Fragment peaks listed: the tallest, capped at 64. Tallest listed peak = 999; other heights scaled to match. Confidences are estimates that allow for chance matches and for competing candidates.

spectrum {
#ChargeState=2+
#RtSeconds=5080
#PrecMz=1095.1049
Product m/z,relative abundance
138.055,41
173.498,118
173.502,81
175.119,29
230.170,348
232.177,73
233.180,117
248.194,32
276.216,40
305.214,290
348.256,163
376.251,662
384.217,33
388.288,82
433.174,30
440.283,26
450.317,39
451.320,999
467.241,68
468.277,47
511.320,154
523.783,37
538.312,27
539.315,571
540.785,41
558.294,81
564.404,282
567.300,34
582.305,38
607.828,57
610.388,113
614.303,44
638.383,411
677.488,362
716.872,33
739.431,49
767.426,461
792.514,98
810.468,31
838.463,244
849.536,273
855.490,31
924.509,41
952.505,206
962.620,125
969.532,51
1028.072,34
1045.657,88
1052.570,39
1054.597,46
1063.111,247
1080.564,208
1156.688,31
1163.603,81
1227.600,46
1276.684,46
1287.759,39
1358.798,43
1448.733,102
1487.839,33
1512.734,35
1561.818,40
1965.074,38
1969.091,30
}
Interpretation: (tmtpro)-AYVEANQM(ox)LGDLIK(tmtpro) 0.99
Cleavages seen: 13 of 13
Protein match: Pyruvate carboxylase, mitochondrial (Pc, P52873)
Protein's organism: Rattus norvegicus
Precursor neutral mass: 2188.195 Da
Explained peaks:
- 305.214: tag ion
- 348.256: a1+
- 376.251: b1+
- 433.174: internal M(ox)LGD
- 451.320: y1+
- 511.320: a2+
- 539.315: b2+
- 564.404: y2+
- 610.388: a3+
- 638.383: b3+
- 677.488: y3+
- 739.431: a4+
- 767.426: b4+
- 792.514: y4+
- 810.468: a5+
- 838.463: b5+
- 849.536: y5+
- 924.509: a6+
- 952.505: b6+
- 962.620: y6+
- 1045.657: y7-CH4SO+
- 1052.570: a7+
- 1063.111: p-CH4SO++
- 1080.564: b7+
- 1163.603: b8-CH4SO+
- 1227.600: b8+
- 1276.684: b9-CH4SO+
- 1287.759: y9-CH4SO+
- 1358.798: y10-CH4SO+
- 1448.733: b11-CH4SO+
- 1487.839: y11-CH4SO+
- 1512.734: b11+
- 1561.818: b12-CH4SO+

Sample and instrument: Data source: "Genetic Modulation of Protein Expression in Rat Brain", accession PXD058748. The sample was taken from Rattus norvegicus. Sample details: material: whole brain. The digestion used trypsin. Acquisition: HCD on Orbitrap Fusion.